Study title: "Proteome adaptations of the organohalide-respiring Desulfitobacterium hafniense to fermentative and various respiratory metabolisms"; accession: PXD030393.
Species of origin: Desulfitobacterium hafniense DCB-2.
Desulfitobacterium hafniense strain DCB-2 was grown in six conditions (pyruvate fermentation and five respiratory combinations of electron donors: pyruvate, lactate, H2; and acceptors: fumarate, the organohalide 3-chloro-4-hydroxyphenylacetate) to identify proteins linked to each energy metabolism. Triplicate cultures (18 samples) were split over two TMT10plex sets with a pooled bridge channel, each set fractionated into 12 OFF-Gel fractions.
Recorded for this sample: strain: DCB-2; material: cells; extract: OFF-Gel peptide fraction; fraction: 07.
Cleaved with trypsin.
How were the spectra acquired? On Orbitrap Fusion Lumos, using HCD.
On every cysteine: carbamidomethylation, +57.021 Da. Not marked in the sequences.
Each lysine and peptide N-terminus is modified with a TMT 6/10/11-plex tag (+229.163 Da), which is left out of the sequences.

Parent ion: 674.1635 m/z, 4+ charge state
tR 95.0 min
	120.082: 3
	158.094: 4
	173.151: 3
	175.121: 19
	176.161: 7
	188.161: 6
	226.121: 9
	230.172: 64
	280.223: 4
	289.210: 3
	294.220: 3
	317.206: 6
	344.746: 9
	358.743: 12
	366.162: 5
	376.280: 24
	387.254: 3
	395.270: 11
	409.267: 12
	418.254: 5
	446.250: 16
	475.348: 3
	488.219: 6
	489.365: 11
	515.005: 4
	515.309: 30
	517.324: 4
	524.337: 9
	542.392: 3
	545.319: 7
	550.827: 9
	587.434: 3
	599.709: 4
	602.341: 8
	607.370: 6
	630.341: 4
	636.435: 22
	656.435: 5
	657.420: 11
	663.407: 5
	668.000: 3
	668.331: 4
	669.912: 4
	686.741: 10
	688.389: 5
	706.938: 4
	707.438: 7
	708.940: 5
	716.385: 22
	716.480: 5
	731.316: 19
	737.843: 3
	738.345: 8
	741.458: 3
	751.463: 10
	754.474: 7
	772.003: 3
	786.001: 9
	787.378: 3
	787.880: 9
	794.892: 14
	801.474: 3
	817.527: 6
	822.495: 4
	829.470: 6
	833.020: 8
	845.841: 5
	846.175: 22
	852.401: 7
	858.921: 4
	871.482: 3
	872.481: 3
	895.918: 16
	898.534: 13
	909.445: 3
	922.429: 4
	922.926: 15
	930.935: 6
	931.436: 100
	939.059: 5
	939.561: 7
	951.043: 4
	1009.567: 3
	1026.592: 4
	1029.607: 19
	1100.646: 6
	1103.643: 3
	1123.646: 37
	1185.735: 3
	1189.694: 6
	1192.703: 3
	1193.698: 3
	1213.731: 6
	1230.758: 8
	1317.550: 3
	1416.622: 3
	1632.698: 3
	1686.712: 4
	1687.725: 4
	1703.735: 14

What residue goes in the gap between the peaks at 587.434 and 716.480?
They sit 129.046 apart, and that matches glutamate (E) (residue mass 129.043).

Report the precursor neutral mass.
2692.625 Da = 4 × (m/z − 1.00728).

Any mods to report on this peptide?
No.

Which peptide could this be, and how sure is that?
KETPDALKPQFDFLK
Reliability: firm, 99%

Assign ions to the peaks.
376.280 (y1) | 489.365 (y2) | 636.435 (y3) | 751.463 (y4) | 898.534 (y5) | 1026.592 (y6) | 1123.646 (y7) | 833.020 (y10 2+) | 939.059 (y12 2+) | 587.434 (b1) | 294.220 (b1 2+) | 716.480 (b2) | 358.743 (b2 2+) | 817.527 (b3) | 409.267 (b3 2+) | 1029.607 (b5) | 515.309 (b5 2+) | 1100.646 (b6) | 550.827 (b6 2+) | 1213.731 (b7) | 607.370 (b7 2+) | 786.001 (b8 2+) | 524.337 (b8 3+) | 686.741 (b12 3+) | 1009.567 (y6-NH3) | 1185.735 (a7) | 669.912 (p-NH3 4+) | 488.219 (int(PQFD)) | 542.392 (int(ALK)) | 657.420 (int(DALK)) | 754.474 (int(PDALK)) | 120.082 (imm. F) | 230.172 (whole tag) | 939.561 (y12 2+ isotope)

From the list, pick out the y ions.
y1, y2, y3, y4, y5, y6, y7, y10 and y12.

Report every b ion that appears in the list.
b1, b2, b3, b5, b6, b7, b8 and b12.

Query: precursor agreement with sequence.
The computed m/z is 674.1567; the error is therefore +10.2 ppm.

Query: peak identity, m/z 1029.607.
What appears at m/z 1029.607 is b5, namely the first 5 residues (KETPD), charge 1+.